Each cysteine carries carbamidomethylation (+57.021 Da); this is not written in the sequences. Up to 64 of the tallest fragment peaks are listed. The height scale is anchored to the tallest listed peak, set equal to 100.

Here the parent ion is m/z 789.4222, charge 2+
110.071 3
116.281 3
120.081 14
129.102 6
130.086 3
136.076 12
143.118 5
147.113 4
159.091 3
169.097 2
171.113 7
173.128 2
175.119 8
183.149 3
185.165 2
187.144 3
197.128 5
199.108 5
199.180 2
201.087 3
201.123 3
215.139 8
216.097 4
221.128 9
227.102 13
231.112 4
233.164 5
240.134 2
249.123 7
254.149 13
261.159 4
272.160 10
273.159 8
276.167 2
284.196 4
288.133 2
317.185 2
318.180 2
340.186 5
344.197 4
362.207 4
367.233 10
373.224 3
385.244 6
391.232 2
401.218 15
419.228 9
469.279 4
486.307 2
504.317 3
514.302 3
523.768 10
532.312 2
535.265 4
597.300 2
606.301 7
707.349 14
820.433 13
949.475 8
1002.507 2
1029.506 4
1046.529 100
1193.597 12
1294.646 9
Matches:
1) LGITFPEITAMQTR, probability 0.99
Elemental formula: C70H116N18O21S | Precursor error: +1.0 ppm | Intensity explained: 76% | Bonds covered: 11 of 13 | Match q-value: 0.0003 | Precursor neutral mass: 1576.830 Da
Peak assignments: 120.081 imm. F, 143.118 a2, 171.113 b2, 175.119 y1, 187.144 int. IT-CO, 197.128 int. IT-H2O, 199.108 int. PE-CO, 215.139 int. IT, 221.128 int. TF-CO, 227.102 int. PE, 231.112 int. TF-H2O, 249.123 int. TF, 254.149 int. GIT-H2O, 272.160 int. GIT, 276.167 y2, 284.196 b3, 340.186 int. PEI, 344.197 int. ITF-H2O, 362.207 int. ITF, 367.233 b4-H2O, 385.244 b4, 419.228 int. GITF, 504.317 a5, 514.302 b5-H2O, 523.768 y9(2+), 532.312 b5, 535.265 y4, 597.300 y10(2+), 606.301 y5, 707.349 y6, 820.433 y7, 949.475 y8, 1029.506 y9-NH3, 1046.529 y9, 1193.597 y10, 1294.646 y11

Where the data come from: Proteins were proteolysed with trypsin. Mass spectrometer Q Exactive, fragmentation HCD.